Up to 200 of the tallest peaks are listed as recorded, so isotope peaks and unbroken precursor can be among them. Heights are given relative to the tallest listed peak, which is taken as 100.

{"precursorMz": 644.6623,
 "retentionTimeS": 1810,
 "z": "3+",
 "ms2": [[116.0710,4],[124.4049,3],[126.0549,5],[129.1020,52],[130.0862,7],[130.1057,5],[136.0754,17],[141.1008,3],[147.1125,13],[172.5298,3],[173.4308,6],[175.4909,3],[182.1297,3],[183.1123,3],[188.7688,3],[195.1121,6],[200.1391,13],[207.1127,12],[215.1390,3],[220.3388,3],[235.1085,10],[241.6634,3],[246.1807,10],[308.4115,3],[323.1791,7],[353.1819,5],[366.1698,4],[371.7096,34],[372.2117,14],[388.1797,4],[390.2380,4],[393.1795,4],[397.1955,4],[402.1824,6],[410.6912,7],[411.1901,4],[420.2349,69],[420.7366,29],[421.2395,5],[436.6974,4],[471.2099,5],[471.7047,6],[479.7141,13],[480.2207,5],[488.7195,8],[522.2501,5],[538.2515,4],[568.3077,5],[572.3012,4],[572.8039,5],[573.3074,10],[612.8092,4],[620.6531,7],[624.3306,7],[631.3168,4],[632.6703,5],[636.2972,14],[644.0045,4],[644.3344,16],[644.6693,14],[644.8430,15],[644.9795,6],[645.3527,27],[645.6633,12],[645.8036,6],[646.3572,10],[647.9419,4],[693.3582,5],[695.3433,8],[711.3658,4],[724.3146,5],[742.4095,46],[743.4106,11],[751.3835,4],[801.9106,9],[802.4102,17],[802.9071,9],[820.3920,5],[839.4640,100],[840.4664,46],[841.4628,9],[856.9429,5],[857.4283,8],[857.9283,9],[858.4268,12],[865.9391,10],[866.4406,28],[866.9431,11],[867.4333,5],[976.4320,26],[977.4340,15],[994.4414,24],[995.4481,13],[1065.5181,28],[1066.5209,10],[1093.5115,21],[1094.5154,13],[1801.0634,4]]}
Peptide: AYMRNPSSSVPPPSAGSVK 0.99
Formula: C83H134N24O27S | Mass error: +4.1 ppm | Intensity explained: 62% | Cleavages seen: 11 of 18 | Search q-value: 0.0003 | Organism: Homo sapiens
Interpreted peaks:
129.1020	y_1-H2O+
130.0862	y_1-NH3+
130.1057	y_1-H2O+ iso1
136.0754	imm Y
147.1125	y_1+
195.1121	internal PP
207.1127	a_2+
235.1085	b_2+
246.1807	y_2+
323.1791	y_7++
353.1819	internal PPSA
371.7096	y_8++
372.2117	y_8++ iso1
390.2380	y_4+
402.1824	b_7-NH3++
410.6912	b_7++
411.1901	b_7++ iso1
420.2349	y_9++
420.7366	y_9++ iso1
421.2395	y_9++ iso2
488.7195	b_9-H2O++
522.2501	b_4+
538.2515	b_10-H2O++
636.2972	b_5+
742.4095	y_8+
743.4106	y_8+ iso1
839.4640	y_9+
840.4664	y_9+ iso1
841.4628	y_9+ iso2
976.4320	b_9-H2O+
977.4340	b_9-H2O+ iso1
994.4414	b_9+
995.4481	b_9+ iso1
1065.5181	a_10+
1066.5209	a_10+ iso1
1093.5115	b_10+
1094.5154	b_10+ iso1

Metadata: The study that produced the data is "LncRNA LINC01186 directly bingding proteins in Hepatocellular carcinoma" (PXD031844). The sample was taken from Homo sapiens. The study asks which proteins bind the long noncoding RNA LINC01186 (SALIS), which promotes hepatocellular carcinoma. In vitro-transcribed full-length LINC01186 RNA and a control EGFP RNA were used to pull down proteins from HepG2 cell lysate, and the bound proteins were identified by LC-MS/MS. The sample: strain: HepG2; material: cell lysate; extract: RNA pulldown, in-gel tryptic digest. Enzyme: trypsin. Which instrument and fragmentation? Orbitrap Fusion and HCD.